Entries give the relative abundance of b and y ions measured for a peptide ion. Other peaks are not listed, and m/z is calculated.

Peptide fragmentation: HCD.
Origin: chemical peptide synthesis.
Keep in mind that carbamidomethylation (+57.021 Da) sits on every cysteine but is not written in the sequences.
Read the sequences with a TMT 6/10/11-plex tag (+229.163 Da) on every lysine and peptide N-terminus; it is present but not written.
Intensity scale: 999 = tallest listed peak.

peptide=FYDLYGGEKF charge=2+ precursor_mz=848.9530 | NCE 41
377.239	270 b1;
523.344	160 y2;
540.302	130 b2;
652.387	40 y3;
655.329	999 b3;
709.408	70 y4;
766.430	200 y5;
768.413	200 b4;
929.493	120 y6;
931.476	90 b5;
988.498	50 b6;
1042.577	100 y7;
1045.519	40 b7;
1157.604	30 y8;
1174.562	50 b8;
1320.667	40 y9

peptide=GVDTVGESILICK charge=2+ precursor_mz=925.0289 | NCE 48
287.192	400 b1;
376.276	190 y1;
386.260	170 b2;
501.287	999 b3;
536.306	180 y2;
602.335	320 b4;
649.390	50 y3;
701.403	150 b5;
758.425	130 b6;
762.474	60 y4;
887.467	170 b7;
962.591	10 y6;
974.499	130 b8;
1087.583	10 b9

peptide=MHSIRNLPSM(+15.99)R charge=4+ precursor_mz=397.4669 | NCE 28
175.119	188 y1;
249.638	492 b2^2;
253.623	246 y4^2;
285.500	29 b5^3;
293.154	130 b3^2;
322.154	58 y2;
323.515	362 b6^3;
361.211	999 b1;
393.560	29 b8^3;
409.186	391 y3;
409.552	29 y10^3;
422.571	43 b9^3;
427.747	87 b5^2;
445.237	72 y7^2;
471.583	14 b10^3;
484.768	811 b6^2;
498.270	130 b2;
501.779	217 y8^2;
506.239	405 y4;
541.311	869 b7^2;
545.295	739 y9^2;
585.302	29 b3;
613.825	43 y10^2;
633.353	43 b9^2

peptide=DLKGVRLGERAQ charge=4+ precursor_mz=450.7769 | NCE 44
147.076	90 y1;
218.114	30 y2;
329.189	30 y9^3;
345.197	969 b1;
374.215	250 y3;
376.582	90 b6^3;
408.273	450 b3^2;
415.236	20 y7^2;
433.283	60 b8^3;
436.784	999 b4^2;
448.275	50 y10^3;
458.281	170 b2;
476.298	250 b9^3;
485.970	240 y11^3;
486.318	350 b5^2;
493.281	100 y9^2;
503.257	50 y4;
560.279	609 y5;
673.363	390 y6;
713.943	70 b9^2

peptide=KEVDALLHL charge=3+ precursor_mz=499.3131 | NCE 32
269.161	280 y2;
358.739	20 b2^2;
382.245	20 y3;
408.273	10 b3^2;
465.787	210 b4^2;
501.305	370 b5^2;
557.847	999 b6^2;
566.366	20 y5;
614.389	889 b7^2;
682.919	10 b8^2;
1114.687	20 b6

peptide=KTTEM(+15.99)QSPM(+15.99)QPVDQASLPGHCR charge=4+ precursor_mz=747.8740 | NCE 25
313.645	300 y5^2;
626.283	899 y5;
640.850	400 b7^2;
668.825	200 y12^2;
739.367	200 y6;
762.894	200 b9^2;
826.399	400 y7;
826.923	999 b10^2;
897.436	200 y8;
924.984	200 b12^2;
982.497	200 b13^2;
1140.521	200 y10

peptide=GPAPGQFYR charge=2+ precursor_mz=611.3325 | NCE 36
175.119	509 y1;
287.192	390 b1;
338.182	80 y2;
384.195	40 y6^2;
384.244	60 b2;
455.282	999 b3;
485.251	60 y3;
552.334	20 b4;
609.356	330 b5;
613.309	40 y4;
670.331	70 y5;
737.414	879 b6;
767.383	559 y6;
838.421	100 y7;
884.483	420 b7;
935.473	559 y8

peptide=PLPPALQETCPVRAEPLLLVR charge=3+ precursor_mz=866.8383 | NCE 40
175.119	918 y1;
274.187	102 y2;
327.223	112 b1;
387.271	61 y3;
440.307	999 b2;
500.355	61 y4;
537.360	51 b3;
631.901	82 y11^2;
705.450	377 b5;
710.492	560 y6;
762.440	173 y13^2;
818.534	173 b6;
826.961	31 y14^2;
839.535	51 y7;
890.991	61 y15^2;
910.572	224 y8;
945.011	163 b15^2;
946.592	71 b7;
947.533	82 y16^2;
983.051	82 y17^2;
993.538	71 b16^2;
1031.578	245 y18^2;
1050.080	173 b17^2;
1075.635	51 b8;
1080.104	918 y19^2;
1106.622	82 b18^2;
1136.646	92 y20^2;
1176.683	61 b9;
1212.698	122 b20^2

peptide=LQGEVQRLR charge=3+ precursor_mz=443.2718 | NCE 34
175.119	539 y1;
222.656	30 y3^2;
286.685	70 y4^2;
288.203	170 y2;
336.219	999 y5^2;
343.254	310 b1;
400.741	20 y6^2;
429.251	160 y7^2;
471.313	290 b2;
493.281	280 y8^2;
520.806	470 b7^2;
528.334	450 b3;
572.363	70 y4;
577.348	160 b8^2;
657.377	679 b4;
671.431	30 y5;
756.445	80 b5;
857.495	20 y7;
884.504	30 b6